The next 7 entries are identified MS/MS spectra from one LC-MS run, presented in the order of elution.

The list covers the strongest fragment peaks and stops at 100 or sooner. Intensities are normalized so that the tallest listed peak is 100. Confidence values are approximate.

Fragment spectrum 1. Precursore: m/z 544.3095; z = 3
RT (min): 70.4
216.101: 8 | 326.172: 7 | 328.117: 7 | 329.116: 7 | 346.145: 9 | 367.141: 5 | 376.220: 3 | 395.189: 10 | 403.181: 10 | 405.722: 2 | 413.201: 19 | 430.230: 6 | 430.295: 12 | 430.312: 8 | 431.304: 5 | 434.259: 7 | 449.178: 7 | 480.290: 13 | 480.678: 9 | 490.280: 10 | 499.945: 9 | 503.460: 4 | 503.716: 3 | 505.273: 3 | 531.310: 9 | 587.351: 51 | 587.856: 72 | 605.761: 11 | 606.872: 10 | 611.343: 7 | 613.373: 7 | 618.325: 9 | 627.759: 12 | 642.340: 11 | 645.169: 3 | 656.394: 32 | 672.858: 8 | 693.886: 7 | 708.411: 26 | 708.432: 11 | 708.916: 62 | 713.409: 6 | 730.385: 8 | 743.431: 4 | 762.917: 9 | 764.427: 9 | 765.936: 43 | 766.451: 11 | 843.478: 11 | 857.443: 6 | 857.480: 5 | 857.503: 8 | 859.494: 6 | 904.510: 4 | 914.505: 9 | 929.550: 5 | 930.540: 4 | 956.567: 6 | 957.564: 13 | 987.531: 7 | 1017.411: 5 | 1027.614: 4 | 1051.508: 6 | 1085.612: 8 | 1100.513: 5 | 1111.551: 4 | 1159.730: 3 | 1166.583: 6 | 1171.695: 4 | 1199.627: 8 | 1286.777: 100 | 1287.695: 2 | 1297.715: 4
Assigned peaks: 430.295 -> y4; 656.394 -> y6 +PE; 480.290 -> y8++ +RF; 587.351 -> y10++ +LT; 1286.777 -> y11 +L; 708.411 -> y12++ +E; 216.101 -> b2 +TN; 328.117 -> b3-NH3; 405.722 -> b7-H2O++; 642.340 -> b11-NH3++; 326.172 -> PEV internal; 587.856 -> y10++ iso1
Leading candidate: TNELLTRFPEVLAK (0.90)
PTMs: none; Molecular formula: C74H123N19O22; Mass error: -1.4 ppm

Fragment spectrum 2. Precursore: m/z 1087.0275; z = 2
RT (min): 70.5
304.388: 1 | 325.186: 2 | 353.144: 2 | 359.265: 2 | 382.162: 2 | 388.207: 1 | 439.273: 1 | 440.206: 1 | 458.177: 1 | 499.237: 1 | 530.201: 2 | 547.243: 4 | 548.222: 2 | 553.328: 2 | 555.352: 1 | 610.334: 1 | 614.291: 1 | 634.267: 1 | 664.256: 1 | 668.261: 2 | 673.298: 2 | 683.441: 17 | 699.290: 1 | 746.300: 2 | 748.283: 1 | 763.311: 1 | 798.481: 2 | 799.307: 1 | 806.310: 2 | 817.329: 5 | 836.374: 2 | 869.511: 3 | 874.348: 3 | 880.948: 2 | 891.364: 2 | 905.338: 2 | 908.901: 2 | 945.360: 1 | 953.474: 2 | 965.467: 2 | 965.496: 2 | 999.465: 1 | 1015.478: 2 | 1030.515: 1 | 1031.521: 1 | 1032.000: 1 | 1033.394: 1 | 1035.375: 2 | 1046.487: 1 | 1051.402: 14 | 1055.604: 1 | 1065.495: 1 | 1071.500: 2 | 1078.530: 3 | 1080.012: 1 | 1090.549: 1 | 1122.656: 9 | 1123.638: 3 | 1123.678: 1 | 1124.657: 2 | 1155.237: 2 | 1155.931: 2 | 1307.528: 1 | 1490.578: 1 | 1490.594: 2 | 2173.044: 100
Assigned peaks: 359.265 -> y3 +IVK; 683.441 -> y7; 798.481 -> y8 +D; 869.511 -> y9 +A; 1122.656 -> y12 +PGV; 547.243 -> b5; 634.267 -> b6 +S; 763.311 -> b7 +E; 891.364 -> b9 +AG; 1051.402 -> b10 +C[+57.0215]; 1490.594 -> b15; 530.201 -> b5-NH3; 817.329 -> b8-NH3; 874.348 -> b9-NH3; 1033.394 -> b10-H2O; 1078.530 -> p-NH3++; 2173.044 -> p; 325.186 -> PGVA internal
Leading candidate: NMGLMSEAGC[+57.0215]PGVADPGAVIVK (0.90)
PTMs: carbamidomethylation on C10; Molecular formula: C91H153N25O30S3; Mass error: +1.2 ppm

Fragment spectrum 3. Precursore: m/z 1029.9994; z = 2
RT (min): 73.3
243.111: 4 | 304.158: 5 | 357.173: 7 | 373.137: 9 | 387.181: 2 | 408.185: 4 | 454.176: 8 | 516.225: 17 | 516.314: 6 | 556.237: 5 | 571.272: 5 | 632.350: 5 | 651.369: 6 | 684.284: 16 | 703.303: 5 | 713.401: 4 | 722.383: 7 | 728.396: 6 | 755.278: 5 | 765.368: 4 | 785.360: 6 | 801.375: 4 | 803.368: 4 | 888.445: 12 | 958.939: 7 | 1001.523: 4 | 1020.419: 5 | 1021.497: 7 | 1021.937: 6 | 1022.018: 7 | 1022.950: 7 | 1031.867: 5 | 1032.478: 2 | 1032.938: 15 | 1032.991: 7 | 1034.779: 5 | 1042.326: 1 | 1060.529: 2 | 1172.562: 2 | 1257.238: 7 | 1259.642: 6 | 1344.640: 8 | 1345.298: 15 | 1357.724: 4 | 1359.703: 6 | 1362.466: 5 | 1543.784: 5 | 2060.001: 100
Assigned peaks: 304.158 -> y2 +ER; 516.314 -> y4 +IV; 888.445 -> y7 +EQD; 1001.523 -> y8 +I; 1543.784 -> y13; 516.225 -> b5; 801.375 -> b8 +GEV; 684.284 -> b7-H2O; 1021.497 -> p-NH3++
Leading candidate: EGTEVGEVQEIEQDIVER (0.90)
PTMs: none; Molecular formula: C85H139N23O36; Mass error: +4.3 ppm

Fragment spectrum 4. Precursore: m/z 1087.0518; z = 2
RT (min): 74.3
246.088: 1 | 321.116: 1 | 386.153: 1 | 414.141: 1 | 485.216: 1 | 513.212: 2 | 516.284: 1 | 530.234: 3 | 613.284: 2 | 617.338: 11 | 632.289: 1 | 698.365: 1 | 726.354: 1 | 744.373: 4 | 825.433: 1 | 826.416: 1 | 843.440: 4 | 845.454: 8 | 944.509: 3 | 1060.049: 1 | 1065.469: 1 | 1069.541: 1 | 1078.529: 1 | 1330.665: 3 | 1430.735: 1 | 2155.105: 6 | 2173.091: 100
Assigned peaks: 516.284 -> y4; 617.338 -> y5 +T; 845.454 -> y7 +DI; 944.509 -> y8 +V; 1330.665 -> y12; 530.234 -> b6; 744.373 -> b8 +TI; 843.440 -> b9 +V; 513.212 -> b6-NH3; 613.284 -> b7-H2O; 726.354 -> b8-H2O; 825.433 -> b9-H2O; 826.416 -> b9-NH3; 1078.529 -> p-NH3++; 2173.091 -> p
Leading candidate: AGVGNMTIVDGDVVDITNINR (0.90)
PTMs: none; Molecular formula: C90H153N27O33S; Mass error: +2.1 ppm

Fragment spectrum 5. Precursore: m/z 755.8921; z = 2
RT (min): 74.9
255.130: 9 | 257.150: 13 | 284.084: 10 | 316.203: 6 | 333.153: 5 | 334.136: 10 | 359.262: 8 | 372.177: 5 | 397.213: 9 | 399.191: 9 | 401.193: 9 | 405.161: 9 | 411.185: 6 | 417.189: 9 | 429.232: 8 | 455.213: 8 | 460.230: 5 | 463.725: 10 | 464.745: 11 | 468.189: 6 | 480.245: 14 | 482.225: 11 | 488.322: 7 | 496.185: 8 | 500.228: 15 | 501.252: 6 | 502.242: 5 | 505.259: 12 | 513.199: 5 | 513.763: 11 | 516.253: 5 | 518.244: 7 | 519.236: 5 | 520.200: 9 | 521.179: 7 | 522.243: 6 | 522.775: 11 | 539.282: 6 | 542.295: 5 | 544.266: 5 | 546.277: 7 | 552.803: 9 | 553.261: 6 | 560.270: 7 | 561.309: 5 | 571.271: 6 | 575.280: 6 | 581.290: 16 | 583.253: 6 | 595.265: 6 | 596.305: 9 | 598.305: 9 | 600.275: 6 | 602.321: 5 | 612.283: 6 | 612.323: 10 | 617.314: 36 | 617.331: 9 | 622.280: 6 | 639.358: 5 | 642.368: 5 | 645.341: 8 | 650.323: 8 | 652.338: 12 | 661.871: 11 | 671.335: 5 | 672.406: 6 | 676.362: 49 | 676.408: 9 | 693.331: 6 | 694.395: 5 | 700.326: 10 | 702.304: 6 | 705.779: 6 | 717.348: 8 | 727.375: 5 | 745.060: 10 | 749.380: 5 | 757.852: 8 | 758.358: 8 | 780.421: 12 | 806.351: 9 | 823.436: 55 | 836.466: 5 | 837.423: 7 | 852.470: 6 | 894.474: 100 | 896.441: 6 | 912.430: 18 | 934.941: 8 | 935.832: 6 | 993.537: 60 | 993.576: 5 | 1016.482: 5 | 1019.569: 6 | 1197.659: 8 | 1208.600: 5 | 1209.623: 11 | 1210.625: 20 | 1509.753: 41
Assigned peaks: 480.245 -> y4; 676.362 -> y6 +PV; 823.436 -> y7 +F; 894.474 -> y8 +A; 993.537 -> y9 +V; 1209.623 -> y11 +SE; 518.244 -> b5; 617.314 -> b6 +V; 561.309 -> y5-H2O; 596.305 -> y11-H2O++; 500.228 -> b5-H2O; 429.232 -> ISEV internal
Leading candidate: TSISEVAFPVFDAK (0.90)
PTMs: none; Molecular formula: C70H107N15O22; Mass error: -1.2 ppm; From protein: Leucine--tRNA ligase (leuS, A5FMG2)

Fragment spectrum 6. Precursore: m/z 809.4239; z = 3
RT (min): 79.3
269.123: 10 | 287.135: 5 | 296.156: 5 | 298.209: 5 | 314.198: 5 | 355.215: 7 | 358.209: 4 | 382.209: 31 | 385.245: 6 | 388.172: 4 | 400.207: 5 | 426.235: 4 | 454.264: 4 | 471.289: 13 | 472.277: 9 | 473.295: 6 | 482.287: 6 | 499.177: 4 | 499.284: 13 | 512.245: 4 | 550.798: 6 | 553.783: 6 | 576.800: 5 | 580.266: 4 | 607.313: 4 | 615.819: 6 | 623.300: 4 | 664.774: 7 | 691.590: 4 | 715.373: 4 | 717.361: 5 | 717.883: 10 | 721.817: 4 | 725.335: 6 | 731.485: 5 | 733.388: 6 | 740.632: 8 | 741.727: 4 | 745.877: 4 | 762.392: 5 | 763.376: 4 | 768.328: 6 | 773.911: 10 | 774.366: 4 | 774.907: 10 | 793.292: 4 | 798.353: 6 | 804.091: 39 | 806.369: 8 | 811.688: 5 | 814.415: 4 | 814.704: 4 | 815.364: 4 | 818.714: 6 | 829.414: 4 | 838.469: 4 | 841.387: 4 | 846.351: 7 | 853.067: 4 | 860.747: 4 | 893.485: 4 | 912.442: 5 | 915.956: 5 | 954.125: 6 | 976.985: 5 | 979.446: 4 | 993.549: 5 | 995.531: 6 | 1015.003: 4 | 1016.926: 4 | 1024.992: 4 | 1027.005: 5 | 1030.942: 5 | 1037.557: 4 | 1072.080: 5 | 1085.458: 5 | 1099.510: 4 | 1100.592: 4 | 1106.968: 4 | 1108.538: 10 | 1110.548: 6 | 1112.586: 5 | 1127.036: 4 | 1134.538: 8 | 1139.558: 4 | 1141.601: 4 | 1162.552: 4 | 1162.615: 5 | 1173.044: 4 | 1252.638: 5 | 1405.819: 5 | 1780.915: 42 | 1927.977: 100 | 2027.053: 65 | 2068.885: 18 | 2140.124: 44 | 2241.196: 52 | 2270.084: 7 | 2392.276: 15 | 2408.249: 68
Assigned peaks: 1100.592 -> y10; 550.798 -> y10++; 717.361 -> y13++ +GFE; 773.911 -> y14++ +I; 1780.915 -> y16 +SF; 1927.977 -> y17 +F; 2027.053 -> y18 +V; 2140.124 -> y19 +L; 2241.196 -> y20 +T; 287.135 -> b3 +NAT; 499.284 -> b5 +LV; 733.388 -> b7 +FS; 993.549 -> b9 +FI; 1112.586 -> y20-NH3++; 269.123 -> b3-H2O; 382.209 -> b4-H2O; 715.373 -> b7-H2O; 995.531 -> b18-NH3++; 471.289 -> a5; 385.245 -> ATLV internal
Leading candidate: NATLVFSFIGFEDQPVKLDGTK (0.90)
PTMs: none; Molecular formula: C112H172N26O34; Mass error: -1.3 ppm; From protein: SusC-like TonB-dependent receptor (Fjoh_3127, A5FF77)

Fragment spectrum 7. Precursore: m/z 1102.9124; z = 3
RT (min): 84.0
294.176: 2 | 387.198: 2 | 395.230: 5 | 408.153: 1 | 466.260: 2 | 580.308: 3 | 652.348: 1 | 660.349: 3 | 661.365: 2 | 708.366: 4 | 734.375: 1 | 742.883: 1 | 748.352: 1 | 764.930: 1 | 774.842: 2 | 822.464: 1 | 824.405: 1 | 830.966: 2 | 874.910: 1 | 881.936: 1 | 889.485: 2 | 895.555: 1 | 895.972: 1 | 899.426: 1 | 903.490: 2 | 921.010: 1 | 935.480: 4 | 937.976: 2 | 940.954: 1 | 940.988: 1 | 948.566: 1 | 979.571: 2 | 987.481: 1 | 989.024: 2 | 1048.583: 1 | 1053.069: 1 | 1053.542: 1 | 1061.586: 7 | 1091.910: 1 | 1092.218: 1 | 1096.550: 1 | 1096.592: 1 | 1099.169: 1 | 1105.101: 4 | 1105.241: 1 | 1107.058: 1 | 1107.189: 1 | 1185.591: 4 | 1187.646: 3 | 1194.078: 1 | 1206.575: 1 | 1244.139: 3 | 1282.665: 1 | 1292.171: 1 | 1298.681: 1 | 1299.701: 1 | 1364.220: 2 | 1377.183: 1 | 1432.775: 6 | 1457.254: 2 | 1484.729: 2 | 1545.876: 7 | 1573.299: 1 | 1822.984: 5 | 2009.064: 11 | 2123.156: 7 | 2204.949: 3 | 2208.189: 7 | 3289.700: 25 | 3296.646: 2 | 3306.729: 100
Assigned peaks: 294.176 -> y2 +FK; 395.230 -> y3 +T; 466.260 -> y4 +A; 580.308 -> y5 +N; 708.366 -> y6 +Q; 935.480 -> y8 +NL; 1185.591 -> y10 +SY; 1298.681 -> y11 +I; 1484.729 -> y12 +W; 742.883 -> y12++; 824.405 -> y13++ +Y; 937.976 -> y15++ +IN; 1377.183 -> y24++; 979.571 -> b10; 660.349 -> b13++ +PEN; 1432.775 -> b14 +L; 1545.876 -> b15 +I; 1822.984 -> b17 +NY; 2009.064 -> b18 +W; 1061.586 -> b19++ +I; 1105.101 -> b20++ +S; 1364.220 -> b24++; 734.375 -> y12-NH3++; 1107.058 -> y18-H2O++; 1187.646 -> b12-H2O; 764.930 -> b15-NH3++; 903.490 -> b17-NH3++; 1053.069 -> b19-NH3++; 1096.592 -> b20-NH3++; 3306.729 -> p
Leading candidate: LNGLRPVTAGPENLINYWISYNLQNATFK (0.99)
PTMs: none; Molecular formula: C152H232N40O43; Mass error: -1.3 ppm; From protein: Iron complex outermembrane recepter protein (SAMN05444388_11291, A0A1M5TY00)

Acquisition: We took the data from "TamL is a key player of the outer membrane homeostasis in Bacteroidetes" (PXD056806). This sample is of Flavobacterium johnsoniae origin. Conditions of this sample: medium: CYE medium. The protein sample was treated with trypsin for digestion. Source instrument: timsTOF Pro.